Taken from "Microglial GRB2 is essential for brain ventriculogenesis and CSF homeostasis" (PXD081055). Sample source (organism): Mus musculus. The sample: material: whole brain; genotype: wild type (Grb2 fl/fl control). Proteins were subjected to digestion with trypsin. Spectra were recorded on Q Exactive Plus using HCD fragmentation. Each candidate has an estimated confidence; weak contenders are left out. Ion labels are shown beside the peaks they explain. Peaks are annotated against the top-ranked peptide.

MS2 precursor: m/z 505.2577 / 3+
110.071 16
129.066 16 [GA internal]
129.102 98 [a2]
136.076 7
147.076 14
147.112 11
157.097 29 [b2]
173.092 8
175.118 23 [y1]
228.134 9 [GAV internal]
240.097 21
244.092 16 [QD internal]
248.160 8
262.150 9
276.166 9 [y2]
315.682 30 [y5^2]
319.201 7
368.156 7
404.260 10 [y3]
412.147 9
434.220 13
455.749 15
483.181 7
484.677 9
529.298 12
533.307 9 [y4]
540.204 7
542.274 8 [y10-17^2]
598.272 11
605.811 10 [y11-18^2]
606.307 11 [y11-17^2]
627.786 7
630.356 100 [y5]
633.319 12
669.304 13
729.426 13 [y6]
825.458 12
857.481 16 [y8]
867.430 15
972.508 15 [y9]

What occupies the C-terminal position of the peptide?
R (arginine).

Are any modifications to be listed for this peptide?
No.

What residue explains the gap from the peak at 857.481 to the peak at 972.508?
The separation is 115.027, consistent with aspartate (D) at residue mass 115.027.

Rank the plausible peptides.
GVEQQDGAVPEKTR
Confidence: 99%

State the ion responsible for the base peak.
m/z 630.356 = y5; the last 5 residues (PEKTR), charge 1+.

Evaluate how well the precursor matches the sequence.
From the calculated m/z, 505.2584, an error of -1.3 ppm follows.

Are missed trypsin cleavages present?
Yes, 1; the enzyme did not cut after K12.